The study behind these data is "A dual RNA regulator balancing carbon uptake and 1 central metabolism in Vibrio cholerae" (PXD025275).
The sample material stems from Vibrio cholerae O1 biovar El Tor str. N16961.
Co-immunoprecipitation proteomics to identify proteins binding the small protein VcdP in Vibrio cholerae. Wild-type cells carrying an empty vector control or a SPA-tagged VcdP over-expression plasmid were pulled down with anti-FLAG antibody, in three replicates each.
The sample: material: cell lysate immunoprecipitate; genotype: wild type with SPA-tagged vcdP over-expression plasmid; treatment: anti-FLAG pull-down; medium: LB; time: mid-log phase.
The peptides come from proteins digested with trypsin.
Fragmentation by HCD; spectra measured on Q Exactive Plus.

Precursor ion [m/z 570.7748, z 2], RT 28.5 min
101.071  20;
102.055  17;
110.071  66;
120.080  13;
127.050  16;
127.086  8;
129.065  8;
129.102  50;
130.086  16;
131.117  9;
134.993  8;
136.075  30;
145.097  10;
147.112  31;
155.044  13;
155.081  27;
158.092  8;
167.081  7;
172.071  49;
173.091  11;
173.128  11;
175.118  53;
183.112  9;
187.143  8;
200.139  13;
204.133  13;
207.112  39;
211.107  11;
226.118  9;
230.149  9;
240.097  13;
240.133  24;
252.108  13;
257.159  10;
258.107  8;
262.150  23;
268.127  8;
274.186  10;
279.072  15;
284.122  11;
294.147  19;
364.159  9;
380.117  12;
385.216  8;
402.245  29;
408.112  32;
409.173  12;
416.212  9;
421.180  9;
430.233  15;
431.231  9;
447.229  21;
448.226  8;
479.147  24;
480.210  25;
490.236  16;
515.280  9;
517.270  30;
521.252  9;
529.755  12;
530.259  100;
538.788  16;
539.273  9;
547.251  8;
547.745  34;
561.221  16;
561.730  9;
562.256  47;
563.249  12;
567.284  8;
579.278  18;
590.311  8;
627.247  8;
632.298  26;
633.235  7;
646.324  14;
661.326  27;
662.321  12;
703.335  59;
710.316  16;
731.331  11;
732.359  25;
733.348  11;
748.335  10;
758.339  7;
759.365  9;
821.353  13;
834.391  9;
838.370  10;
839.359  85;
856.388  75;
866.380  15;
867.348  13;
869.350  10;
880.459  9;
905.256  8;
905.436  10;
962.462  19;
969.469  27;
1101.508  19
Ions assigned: y1 175.118, y2 274.186, y3 402.245, y4 517.270, y5 632.298, y6 703.335, y7 856.388, y8 969.469, b2 172.071, b8 867.348, y1-NH3 158.092, y3-NH3 385.216, y7-H2O 838.370, y7-NH3 839.359, b2-NH3 155.044, b3-NH3 268.127, b4-NH3 421.180, a3 257.159, precursor-NH3^2+ 562.256, imm. Q 101.071, imm. H 110.071
Best candidate: GNIH(ox)ADDQVR, high
Modifications: oxidation on H4 | Calculated mass: 1139.5319 Da | Share of listed intensity explained: 35% | Protein: serine-type D-Ala-D-Ala carboxypeptidase (VC_A0270, Q9KMQ0) | Order not shown by the fragments: G1-N2